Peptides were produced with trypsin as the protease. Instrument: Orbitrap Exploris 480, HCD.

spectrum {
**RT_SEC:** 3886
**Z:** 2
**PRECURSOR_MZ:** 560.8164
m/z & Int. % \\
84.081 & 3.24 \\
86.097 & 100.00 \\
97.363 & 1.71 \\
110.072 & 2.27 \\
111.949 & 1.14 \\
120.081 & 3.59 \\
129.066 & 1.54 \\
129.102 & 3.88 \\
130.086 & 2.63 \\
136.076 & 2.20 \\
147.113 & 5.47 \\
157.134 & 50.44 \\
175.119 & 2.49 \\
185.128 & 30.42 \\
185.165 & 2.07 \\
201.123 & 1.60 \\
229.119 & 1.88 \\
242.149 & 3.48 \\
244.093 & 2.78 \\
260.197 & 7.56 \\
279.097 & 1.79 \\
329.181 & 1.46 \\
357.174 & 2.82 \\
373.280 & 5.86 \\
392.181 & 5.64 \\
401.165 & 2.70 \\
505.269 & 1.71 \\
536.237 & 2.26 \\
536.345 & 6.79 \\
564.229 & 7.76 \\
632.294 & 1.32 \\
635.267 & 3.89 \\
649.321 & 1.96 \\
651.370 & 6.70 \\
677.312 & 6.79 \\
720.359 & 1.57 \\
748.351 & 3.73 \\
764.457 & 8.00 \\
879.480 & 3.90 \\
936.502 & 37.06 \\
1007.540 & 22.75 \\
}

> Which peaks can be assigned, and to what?
- 147.11: y1 +K
- 260.20: y2 +L
- 373.28: y3 +I
- 536.35: y4 +Y
- 651.37: y5 +D
- 764.46: y6 +I
- 879.48: y7 +D
- 936.50: y8 +G
- 1007.54: y9 +A
- 185.13: b2 +LA
- 242.15: b3 +G
- 357.17: b4 +D
- 748.35: b7 +IDY
- 129.10: y1-H2O
- 130.09: y1-NH3
- 157.13: a2
- 329.18: a4
- 720.36: a7
- 129.07: int AG
- 201.12: int DI-CO
- 229.12: int DI
- 244.09: int AGD
- 279.10: int DY
- 392.18: int IDY
- 401.17: int GDID
- 505.27: int IDYI
- 84.08: immonium K-NH3
- 86.10: immonium L/I
- 136.08: immonium Y

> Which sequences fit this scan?
1. LAGDIDYILK (confidence 99%)

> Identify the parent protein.
Transcriptional regulator, AsnC family (Pden_0653, A1AZS1), residues 108 to 117.

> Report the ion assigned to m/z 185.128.
m/z 185.128 is b2: the first 2 residues (LA), charge 1+.

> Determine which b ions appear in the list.
b2, b3, b4 and b7.

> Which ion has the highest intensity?
m/z 86.097 is assigned as immonium L/I, that is, the immonium ion of leucine or isoleucine.